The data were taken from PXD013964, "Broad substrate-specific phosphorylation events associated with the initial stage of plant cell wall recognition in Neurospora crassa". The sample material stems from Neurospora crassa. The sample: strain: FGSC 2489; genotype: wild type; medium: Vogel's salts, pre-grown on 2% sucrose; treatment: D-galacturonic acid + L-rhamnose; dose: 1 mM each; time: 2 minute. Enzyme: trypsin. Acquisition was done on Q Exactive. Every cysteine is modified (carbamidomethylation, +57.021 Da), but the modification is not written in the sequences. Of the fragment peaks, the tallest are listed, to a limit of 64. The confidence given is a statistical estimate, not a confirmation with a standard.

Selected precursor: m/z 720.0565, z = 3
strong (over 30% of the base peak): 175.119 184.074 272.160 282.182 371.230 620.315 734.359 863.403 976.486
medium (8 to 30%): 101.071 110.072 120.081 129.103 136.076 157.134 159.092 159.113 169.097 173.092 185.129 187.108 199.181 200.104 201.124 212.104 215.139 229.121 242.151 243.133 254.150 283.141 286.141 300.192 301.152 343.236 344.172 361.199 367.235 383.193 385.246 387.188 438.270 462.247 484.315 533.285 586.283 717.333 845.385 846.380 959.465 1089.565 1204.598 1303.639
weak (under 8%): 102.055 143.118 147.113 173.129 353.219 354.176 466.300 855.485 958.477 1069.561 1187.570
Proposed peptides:
1. VSLAIAQTAVDIIENSATWR - secure
PTMs: none
Elemental formula: C95H156N26O31
Monoisotopic mass: 2157.1430 Da
Bond coverage: 14 of 19
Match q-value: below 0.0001
From protein: Nucleoporin NUP188 (NCU00199, Q7RXM6)
Species: Neurospora crassa
Precursor neutral mass: 2157.148 Da
Stretches of unproven order: V1-S2, A6-V10
Peaks accounted for: 863.403 [y7] | 734.359 [y6] | 976.486 [y8] | 175.119 [y1] | 282.182 [b3-H2O] | 371.230 [b4] | 620.315 [y5] | 272.160 [internal-SLA] | 201.124 [internal-SL] | 533.285 [y4] | 1204.598 [y10] | 462.247 [y3] | 846.380 [y7-NH3] | 185.129 [internal-LA] | 300.192 [b3] | 187.108 [b2] | 159.092 [Imm-W] | 361.199 [y2] | 1089.565 [y9] | 173.092 [internal-TA] | 200.104 [internal-AQ] | 283.141 [internal-AQT-H2O] | 385.246 [internal-SLAI] | 845.385 [y7-H2O] | 101.071 [Imm-Q] | 717.333 [y6-NH3] | 387.188 [internal-TAVD] | 215.139 [internal-IE-CO] | 484.315 [b5] | 959.465 [y8-NH3] | 157.134 [internal-LA-CO] | 254.150 [internal-SLA-H2O] | 301.152 [internal-AQT] | 243.133 [internal-IE] | 169.097 [b2-H2O] | 286.141 [internal-AVD] | 344.172 [y2-NH3] | 159.113 [a2] | 343.236 [a4] | 102.055 [Imm-E] | 173.129 [internal-SL-CO] | 1187.570 [y10-NH3] | 466.300 [b5-H2O] | 958.477 [y8-H2O] | 353.219 [b4-H2O]